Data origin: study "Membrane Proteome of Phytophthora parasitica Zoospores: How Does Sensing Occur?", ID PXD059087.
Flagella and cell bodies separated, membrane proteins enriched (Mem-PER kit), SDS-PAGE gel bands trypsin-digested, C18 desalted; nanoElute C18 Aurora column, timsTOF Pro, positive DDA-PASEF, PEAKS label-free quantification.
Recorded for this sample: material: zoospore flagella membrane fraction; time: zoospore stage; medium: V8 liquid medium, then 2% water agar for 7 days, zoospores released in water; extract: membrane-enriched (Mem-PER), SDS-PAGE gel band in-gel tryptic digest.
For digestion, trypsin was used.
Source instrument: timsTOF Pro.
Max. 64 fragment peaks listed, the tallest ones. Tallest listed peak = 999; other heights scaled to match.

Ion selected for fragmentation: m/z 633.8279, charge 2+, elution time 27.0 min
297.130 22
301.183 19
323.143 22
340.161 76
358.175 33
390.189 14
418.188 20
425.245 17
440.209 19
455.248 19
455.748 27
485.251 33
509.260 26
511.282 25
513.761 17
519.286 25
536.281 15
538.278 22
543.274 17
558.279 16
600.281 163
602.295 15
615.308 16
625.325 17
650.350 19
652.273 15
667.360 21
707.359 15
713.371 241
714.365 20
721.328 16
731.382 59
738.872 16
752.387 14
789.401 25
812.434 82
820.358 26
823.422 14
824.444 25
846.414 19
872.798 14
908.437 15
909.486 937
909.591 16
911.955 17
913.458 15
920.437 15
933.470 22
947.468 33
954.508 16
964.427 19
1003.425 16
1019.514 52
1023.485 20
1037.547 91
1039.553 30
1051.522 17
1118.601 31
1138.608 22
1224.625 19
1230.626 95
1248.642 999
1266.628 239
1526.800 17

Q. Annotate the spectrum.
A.
mz,ion
485.251,y3
600.281,y4
713.371,y5
812.434,y6
909.486,y7
455.248,y7 2+
1037.547,y8
1138.608,y9
358.175,b3
340.161,b3-H2O
536.281,b5-H2O
650.350,b6-NH3
625.325,precursor-NH3 2+
425.245,internal PVID

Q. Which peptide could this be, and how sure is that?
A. QTQPVIDFYR (0.99)

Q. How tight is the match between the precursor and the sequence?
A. Calculated m/z 633.8275 implies an error of +0.6 ppm.